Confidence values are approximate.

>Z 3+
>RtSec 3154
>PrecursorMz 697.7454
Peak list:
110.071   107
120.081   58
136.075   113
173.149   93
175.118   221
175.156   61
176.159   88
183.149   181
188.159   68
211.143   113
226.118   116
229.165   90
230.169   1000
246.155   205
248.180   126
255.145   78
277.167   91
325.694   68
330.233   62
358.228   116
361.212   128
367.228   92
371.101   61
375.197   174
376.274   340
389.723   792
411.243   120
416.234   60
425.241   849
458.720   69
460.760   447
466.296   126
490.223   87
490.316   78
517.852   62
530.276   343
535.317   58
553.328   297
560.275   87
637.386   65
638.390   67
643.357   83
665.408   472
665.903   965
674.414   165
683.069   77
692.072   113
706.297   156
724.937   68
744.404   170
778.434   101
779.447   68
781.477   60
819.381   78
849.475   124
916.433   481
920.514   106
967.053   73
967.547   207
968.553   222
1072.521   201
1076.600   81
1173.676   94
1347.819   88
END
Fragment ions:
376.27,y1 +K(tmt)
517.85,y5++
1347.82,y8 +PSE
674.41,y8++
724.94,y9++ +T
781.48,y10++ +L
358.23,b1 +(tmt)-Q
530.28,b3 +GD
643.36,b4 +L
744.40,b5 +T
665.41,y8-H2O++
665.90,y8-NH3++
849.48,b12-H2O++
330.23,a1
692.07,prec-NH3+++
230.17,cleaved tag
Peptide: (tmt)-QGDLTPSETSLK(tmt)K(tmt)
Estimated probability: 99%
Mods: a TMT 6/10/11-plex tag on the N-terminus, a TMT 6/10/11-plex tag on K12 and a TMT 6/10/11-plex tag on K13
Backbone bonds with an ion: 6 of 12
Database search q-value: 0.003
Source protein: Terminal uridylyltransferase 4 (Tut4, B2RX14)
Taxon: Mus musculus
Observed mass: 2090.214 Da
Order not shown by the fragments: G2-D3, P6-E8, T9-K12

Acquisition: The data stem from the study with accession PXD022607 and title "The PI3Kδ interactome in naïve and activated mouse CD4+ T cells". Sample organism: Mus musculus. Cleaved with trypsin. Run on Q Exactive Plus, fragmented with HCD.